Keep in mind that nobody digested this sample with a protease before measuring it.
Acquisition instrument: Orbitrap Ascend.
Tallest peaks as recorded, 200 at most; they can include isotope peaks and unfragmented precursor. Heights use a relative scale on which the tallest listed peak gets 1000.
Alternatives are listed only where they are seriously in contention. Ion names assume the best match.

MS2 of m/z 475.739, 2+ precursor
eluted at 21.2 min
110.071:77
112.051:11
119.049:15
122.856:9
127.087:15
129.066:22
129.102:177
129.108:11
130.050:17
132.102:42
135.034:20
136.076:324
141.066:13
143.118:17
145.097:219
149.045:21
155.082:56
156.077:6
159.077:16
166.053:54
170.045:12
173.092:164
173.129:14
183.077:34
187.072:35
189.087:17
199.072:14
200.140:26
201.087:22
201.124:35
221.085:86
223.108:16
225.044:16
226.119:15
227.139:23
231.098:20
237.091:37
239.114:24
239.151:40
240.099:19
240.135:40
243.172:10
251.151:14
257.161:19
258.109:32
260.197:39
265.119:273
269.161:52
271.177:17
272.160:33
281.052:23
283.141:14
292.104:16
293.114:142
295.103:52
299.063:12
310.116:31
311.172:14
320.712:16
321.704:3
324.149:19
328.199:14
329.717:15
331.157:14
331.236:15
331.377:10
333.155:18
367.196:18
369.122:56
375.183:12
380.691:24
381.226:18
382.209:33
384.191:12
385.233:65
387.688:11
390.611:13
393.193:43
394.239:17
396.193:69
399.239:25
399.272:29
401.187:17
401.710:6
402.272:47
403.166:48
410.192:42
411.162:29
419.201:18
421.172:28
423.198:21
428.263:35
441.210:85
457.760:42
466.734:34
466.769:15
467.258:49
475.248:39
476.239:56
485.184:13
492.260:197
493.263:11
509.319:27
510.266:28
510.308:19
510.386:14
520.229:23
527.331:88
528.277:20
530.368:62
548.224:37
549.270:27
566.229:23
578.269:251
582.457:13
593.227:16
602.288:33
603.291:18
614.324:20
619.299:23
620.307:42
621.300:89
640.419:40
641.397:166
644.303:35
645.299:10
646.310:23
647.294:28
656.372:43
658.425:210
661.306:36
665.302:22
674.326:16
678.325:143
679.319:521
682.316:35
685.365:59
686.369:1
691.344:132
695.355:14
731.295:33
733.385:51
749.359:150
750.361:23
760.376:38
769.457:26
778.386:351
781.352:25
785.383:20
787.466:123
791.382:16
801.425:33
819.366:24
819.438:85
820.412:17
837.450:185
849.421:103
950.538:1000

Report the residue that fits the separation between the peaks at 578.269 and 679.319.
Gap of 101.050 observed, consistent with residue mass 101.048 for threonine (T).

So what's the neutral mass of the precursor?
Neutral mass: 949.463 Da; formula: (m/z − 1.00728) × 2.

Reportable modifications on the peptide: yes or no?
No, there is none to report.

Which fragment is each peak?
y1: 132.102
y2: 269.161
y3: 384.191
y4: 441.210
y5: 578.269
y6: 679.319
y7: 778.386
y8: 849.421
b2: 173.092
b3: 272.160
b5: 510.266
b7: 682.316
b8++: 410.192
y2-H2O: 251.151
y4-H2O: 423.198
y6-H2O: 661.306
y6-H2O++: 331.157
y7-H2O: 760.376
y7-H2O++: 380.691
b2-H2O: 155.082
b5-H2O: 492.260
b8-H2O++: 401.187
a2: 145.097
precursor-H2O++: 466.734
internal-HGD: 310.116
internal-THGD: 411.162
imm(H): 110.071
b5-H2O isotope: 493.263

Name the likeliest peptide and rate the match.
TAVTHGDHL, probability 99%
Apparently also in the isolation window: YEQKAAKL/2 at m/z 475.77, with y2 260.197, b2 293.114, y3 331.236, y4 402.272, b3 421.172, y5 530.368, b4 549.270, b5 620.307, y6 658.425, b6 691.344, y7 787.466, b7 819.438